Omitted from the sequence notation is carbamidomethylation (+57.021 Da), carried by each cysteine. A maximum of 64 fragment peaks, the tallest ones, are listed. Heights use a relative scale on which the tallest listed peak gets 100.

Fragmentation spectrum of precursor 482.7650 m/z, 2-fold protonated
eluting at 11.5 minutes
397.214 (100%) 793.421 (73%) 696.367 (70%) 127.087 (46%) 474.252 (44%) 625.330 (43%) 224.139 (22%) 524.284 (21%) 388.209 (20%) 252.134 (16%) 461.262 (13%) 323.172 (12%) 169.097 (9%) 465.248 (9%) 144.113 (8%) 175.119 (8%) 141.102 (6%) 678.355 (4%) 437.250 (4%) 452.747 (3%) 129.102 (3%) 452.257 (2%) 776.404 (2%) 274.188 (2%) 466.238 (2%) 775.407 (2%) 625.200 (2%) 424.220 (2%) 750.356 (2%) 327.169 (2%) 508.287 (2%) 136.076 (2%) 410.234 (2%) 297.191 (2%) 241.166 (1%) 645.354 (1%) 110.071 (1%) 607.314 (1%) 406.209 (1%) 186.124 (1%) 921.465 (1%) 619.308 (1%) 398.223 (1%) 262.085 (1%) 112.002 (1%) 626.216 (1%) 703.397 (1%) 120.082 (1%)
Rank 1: K(carb)PATSYVR
Estimated confidence: fair
Close rivals: (carb)-KPATSYVR (speculative)
Taxon: Homo sapiens
Ion assignments (first sequence): 397.21 y7(2+), 793.42 y7, 696.37 y6, 474.25 precursor-17(2+), 625.33 y5, 524.28 y4, 388.21 y7-18(2+), 252.13 b2-17, 323.17 b3-17, 169.10 int. PA, 144.11 a1, 175.12 y1, 141.10 int. PA-28, 678.36 y6-18, 437.25 y3, 274.19 y2, 775.41 y7-18, 424.22 b4-17, 136.08 Imm-Y, 241.17 a2, 619.31 int. PATSYV

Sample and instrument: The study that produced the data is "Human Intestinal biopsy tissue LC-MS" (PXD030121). The specimen is from Homo sapiens. Experimental condition: material: colon biopsy tissue; clinical group: severe ulcerative colitis; treatment: none (no infliximab history). Digestion protease: trypsin. The peptide ions were fragmented by HCD; the mass spectrometer was Orbitrap Exploris 480.